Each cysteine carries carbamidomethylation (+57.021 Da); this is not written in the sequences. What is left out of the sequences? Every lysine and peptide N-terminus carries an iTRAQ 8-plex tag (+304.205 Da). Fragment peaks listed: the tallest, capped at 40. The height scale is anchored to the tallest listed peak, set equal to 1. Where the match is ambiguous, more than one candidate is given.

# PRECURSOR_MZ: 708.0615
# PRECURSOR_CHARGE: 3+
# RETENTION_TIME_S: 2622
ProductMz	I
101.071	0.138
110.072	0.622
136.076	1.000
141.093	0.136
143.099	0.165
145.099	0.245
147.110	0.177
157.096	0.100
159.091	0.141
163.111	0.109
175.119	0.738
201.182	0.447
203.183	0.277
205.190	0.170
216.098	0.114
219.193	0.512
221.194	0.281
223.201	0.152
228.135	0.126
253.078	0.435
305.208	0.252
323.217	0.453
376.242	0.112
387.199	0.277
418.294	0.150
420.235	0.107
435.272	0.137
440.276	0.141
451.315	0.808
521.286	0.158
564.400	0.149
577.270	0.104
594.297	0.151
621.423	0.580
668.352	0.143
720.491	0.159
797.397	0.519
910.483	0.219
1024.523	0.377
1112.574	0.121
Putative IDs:
1) SEFEINYSQVGIK (0.99)
Modified residues: only the fixed ones | Molecular formula: C82[13C]14H152N22[15N]2O29 | Calculated monoisotopic mass: 2121.1567 Da | Mass error: +2.8 ppm | Backbone bonds with an ion: 9 of 12 | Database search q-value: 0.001 | Protein's organism: Penaeus vannamei | Neutral mass: 2121.163 Da
Labelled peaks: 101.071: Q immonium, 136.076: Y immonium, 451.315: y1, 521.286: b2, 564.400: y2, 621.423: y3, 668.352: b3, 720.491: y4, 797.397: b4, 910.483: b5, 1024.523: b6

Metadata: The sample was prepared from Penaeus vannamei. The sample: material: hepatopancreas; treatment: white spot syndrome virus infection; time: 12 h post infection. Digestion of the proteins employed trypsin. MS instrument: Q Exactive HF.